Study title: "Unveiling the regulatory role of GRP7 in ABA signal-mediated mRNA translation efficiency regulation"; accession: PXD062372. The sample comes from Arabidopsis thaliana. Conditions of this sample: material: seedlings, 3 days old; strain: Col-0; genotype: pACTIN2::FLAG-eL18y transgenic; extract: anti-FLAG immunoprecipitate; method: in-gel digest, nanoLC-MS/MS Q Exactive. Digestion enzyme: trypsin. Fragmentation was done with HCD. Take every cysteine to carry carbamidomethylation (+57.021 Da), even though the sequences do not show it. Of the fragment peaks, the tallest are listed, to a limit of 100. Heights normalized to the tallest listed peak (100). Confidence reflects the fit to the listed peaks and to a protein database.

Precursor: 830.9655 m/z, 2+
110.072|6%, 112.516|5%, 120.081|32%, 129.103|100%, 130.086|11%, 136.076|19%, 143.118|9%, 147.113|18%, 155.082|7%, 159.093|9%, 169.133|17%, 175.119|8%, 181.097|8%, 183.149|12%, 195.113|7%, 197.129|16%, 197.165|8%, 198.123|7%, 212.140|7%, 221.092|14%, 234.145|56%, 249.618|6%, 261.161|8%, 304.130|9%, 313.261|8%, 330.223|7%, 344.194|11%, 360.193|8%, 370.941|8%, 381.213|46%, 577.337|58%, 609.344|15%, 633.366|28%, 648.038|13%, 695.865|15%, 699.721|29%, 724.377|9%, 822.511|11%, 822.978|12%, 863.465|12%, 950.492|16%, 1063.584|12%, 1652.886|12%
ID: KVLEQLSGQTPVFSK
Match confidence: 99%
Lower-ranked matches: n/a
Modifications: none
Calculated mass: 1659.9196 Da
Precursor error: -1.9 ppm
Explained intensity: 51%
Bond coverage: 7 of 14
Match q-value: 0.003
Termini: one end was not made by the enzyme
Ions assigned: 120.081 [imm. F], 129.103 [y1-H2O], 130.086 [y1-NH3], 147.113 [y1], 234.145 [y2], 313.261 [a3], 381.213 [y3], 577.337 [y5], 863.465 [y8], 950.492 [y9], 1063.584 [y10]